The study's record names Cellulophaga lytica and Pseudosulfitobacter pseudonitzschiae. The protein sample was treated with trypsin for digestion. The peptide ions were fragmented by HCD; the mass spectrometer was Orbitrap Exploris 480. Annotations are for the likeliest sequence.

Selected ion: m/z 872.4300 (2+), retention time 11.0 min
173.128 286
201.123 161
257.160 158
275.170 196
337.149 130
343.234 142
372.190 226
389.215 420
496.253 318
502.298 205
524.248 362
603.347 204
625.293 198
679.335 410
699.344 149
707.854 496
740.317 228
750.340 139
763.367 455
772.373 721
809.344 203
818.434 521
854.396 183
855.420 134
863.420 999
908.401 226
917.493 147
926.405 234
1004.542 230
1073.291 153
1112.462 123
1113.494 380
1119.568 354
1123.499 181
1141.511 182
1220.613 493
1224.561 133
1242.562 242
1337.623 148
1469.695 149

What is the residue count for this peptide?
17 amino acid residues.

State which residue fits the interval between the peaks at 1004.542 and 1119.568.
The separation is 115.026, consistent with aspartate (D) at residue mass 115.027.

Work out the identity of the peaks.
* 275.170 = y2
* 389.215 = y3
* 502.298 = y4
* 603.347 = y5
* 818.434 = y8
* 917.493 = y9
* 1004.542 = y10
* 1119.568 = y11
* 1220.613 = y12
* 679.335 = y13++
* 707.854 = y14++
* 772.373 = y15++
* 201.123 = b2
* 524.248 = b5
* 625.293 = b6
* 740.317 = b7
* 926.405 = b9
* 1141.511 = b12
* 1242.562 = b13
* 1469.695 = b15
* 257.160 = y2-H2O
* 372.190 = y3-NH3
* 699.344 = y14-NH3++
* 763.367 = y15-H2O++
* 809.344 = b8-H2O
* 908.401 = b9-H2O
* 1123.499 = b12-H2O
* 1224.561 = b13-H2O
* 1337.623 = b14-H2O
* 173.128 = a2
* 496.253 = a5
* 863.420 = precursor-H2O++

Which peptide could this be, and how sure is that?
TVEGHTDSVGSATLNQK (very high)